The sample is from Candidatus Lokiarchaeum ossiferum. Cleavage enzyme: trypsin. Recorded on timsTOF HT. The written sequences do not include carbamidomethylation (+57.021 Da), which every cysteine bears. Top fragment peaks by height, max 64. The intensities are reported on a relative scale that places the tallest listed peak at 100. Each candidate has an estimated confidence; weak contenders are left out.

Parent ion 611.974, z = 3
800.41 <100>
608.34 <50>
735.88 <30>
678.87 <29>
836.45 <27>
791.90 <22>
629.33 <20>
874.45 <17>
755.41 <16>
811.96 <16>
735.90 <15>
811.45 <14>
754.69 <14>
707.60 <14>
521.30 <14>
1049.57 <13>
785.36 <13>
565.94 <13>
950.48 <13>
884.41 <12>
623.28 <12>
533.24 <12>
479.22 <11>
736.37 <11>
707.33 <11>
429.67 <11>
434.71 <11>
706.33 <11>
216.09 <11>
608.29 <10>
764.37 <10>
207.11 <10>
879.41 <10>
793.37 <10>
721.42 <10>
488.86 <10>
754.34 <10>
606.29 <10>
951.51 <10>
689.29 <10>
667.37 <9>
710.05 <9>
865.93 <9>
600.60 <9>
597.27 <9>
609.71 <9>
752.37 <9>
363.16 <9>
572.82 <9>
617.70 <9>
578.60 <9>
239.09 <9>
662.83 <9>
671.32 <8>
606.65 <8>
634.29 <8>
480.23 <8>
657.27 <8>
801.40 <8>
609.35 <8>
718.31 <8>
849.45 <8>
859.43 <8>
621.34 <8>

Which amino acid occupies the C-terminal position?
Lysine [K].

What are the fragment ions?
207.11 = a2; 521.30 = y4; 608.34 = y5; 629.33 = y11++; 678.87 = y12++; 721.42 = y6; 735.88 = y13++; 785.36 = b7; 791.90 = y14-NH3++; 800.41 = y14++; 836.45 = y7; 884.41 = b8; 950.48 = y8; 1049.57 = y9

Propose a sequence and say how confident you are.
SFENVHAVNDLSFNIK, probability 0.99

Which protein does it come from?
Trehalose/maltose import ATP-binding protein MalK (NEF87_000752, A0ABY6HQ13), residues 16 to 31.